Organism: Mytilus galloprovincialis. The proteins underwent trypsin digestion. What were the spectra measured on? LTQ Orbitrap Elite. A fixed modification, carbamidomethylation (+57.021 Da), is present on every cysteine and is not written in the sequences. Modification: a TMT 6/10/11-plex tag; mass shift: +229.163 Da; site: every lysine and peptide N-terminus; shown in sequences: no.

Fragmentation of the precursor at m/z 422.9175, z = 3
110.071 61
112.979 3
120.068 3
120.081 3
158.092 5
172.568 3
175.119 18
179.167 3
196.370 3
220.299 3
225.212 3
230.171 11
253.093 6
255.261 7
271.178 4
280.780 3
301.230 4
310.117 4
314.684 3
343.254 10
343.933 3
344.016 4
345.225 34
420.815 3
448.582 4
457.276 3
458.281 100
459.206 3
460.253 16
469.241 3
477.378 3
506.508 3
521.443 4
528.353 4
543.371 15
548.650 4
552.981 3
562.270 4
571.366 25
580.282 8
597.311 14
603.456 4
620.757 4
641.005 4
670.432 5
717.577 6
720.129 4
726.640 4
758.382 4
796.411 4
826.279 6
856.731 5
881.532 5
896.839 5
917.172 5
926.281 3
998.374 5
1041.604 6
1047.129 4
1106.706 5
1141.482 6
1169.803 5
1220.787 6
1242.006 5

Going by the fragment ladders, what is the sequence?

With a charge of 3+, the precursor at m/z 422.9175 amounts to 1265.731 Da as a neutral molecule.

y series, C-terminal end first, starting from the mass of water plus a proton (19.018):
y1 175.119: +156.101 = R
y3 345.225: +170.106 = possibly A + V, or G + L/I
y4 460.253: +115.028 = D
y5 597.311: +137.058 = H
Between the last y ion and the whole peptide (MH+): 669.43 = residues left unassigned

b series, read from the N-terminus, starting from a proton (1.007):
b1 343.254: +342.247 = L/I with the terminal +229.16
b2 458.281: +115.027 = D
b3 571.366: +113.085 = L/I
b4 670.432: +99.066 = V

Reading, N- to C-terminus: LDLVHD(170.106 Da)R (unresolved stretches are given as masses). Read L as L or I.

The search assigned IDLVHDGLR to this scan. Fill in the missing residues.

GL accounts for the 170.106 gap (calc. 170.106).
Whole peptide: calculated 1265.729 Da, measured 1265.731.

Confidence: secure, 99%
Peak assignments:
| m/z | ion |
|---|---|
| 175.119 | y1 |
| 345.225 | y3 |
| 460.253 | y4 |
| 597.311 | y5 |
| 343.254 | b1 |
| 458.281 | b2 |
| 571.366 | b3 |
| 670.432 | b4 |
| 158.092 | y1-NH3 |
| 271.178 | y2-NH3 |
| 580.282 | y5-NH3 |
| 543.371 | a3 |
| 253.093 | int(HD) |
| 310.117 | int(HDG) |
| 110.071 | imm H |
| 230.171 | intact tag |